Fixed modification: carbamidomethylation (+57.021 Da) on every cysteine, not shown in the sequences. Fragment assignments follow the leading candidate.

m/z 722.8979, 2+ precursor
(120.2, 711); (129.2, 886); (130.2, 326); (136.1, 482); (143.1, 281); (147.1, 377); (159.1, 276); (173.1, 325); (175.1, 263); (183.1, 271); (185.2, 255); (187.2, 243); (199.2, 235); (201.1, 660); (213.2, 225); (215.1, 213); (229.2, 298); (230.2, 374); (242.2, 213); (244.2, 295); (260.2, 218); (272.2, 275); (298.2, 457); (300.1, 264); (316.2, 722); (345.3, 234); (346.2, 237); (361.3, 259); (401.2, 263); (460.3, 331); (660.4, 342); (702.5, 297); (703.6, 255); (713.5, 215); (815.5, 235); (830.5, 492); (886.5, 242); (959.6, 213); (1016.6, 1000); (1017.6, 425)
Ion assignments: 147.1 (y1), 260.2 (y2), 361.3 (y3), 460.3 (y4), 660.4 (y6), 830.5 (y8), 959.6 (y9), 1016.6 (y10), 201.1 (b2), 316.2 (b3), 129.2 (y1-H2O), 242.2 (y2-H2O), 183.1 (b2-H2O), 298.2 (b3-H2O), 173.1 (a2), 401.2 (a4), 1017.6 (y10 iso1)
Top hit: LSDIGEGIAEVTLK
Probability correct: 0.99
Competing matches: none
Mods: none
Molecular formula: C63H109N15O23
Precursor error: -0.6 ppm
Explained intensity: 53%
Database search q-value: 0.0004
Precursor neutral mass: 1443.781 Da
Residues the ladder does not order: L1-S2, G7-I8, A9-E10

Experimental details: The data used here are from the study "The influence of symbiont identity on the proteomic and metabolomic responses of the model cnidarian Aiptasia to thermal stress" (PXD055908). Organism(s): Exaiptasia diaphana. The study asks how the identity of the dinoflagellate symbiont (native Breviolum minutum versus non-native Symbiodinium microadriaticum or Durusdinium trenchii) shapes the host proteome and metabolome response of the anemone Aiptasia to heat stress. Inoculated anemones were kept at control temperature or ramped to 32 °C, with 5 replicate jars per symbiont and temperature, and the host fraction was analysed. Experimental condition: material: host tissue fraction (symbionts removed). Peptides were generated by digestion with trypsin. The measurements used Orbitrap Fusion Lumos as the mass spectrometer and HCD for fragmentation. Fragment m/z values are accurate only to about 0.5.